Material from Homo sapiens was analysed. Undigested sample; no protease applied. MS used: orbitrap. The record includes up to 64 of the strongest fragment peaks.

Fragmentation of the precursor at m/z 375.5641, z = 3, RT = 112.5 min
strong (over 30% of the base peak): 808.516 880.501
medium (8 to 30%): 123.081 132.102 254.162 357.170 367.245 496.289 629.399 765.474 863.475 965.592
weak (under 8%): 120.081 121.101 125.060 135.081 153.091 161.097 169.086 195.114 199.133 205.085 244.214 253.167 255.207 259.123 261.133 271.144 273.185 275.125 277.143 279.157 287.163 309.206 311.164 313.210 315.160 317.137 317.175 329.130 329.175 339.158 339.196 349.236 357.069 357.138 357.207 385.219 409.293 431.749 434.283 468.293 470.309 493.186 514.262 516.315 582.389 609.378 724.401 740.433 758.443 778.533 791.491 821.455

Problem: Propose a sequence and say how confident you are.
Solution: RPLELRDLL
Match probability: 99%

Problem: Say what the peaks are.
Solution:
- y1 +L, 132.102
- y4 +RDL, 516.315
- y5 +L, 629.399
- y6 +E, 758.443
- b2 +RP, 254.162
- b3 +L, 367.245
- b4 +E, 496.289
- b5 +L, 609.378
- b6 +R, 765.474
- b7 +D, 880.501
- y6-H2O, 740.433
- b3-H2O, 349.236
- b7-NH3, 863.475
- b7-H2O^2, 431.749
- a4, 468.293
- int. LRD, 385.219
- int. ELRD, 514.262
- int. PLELRD, 724.401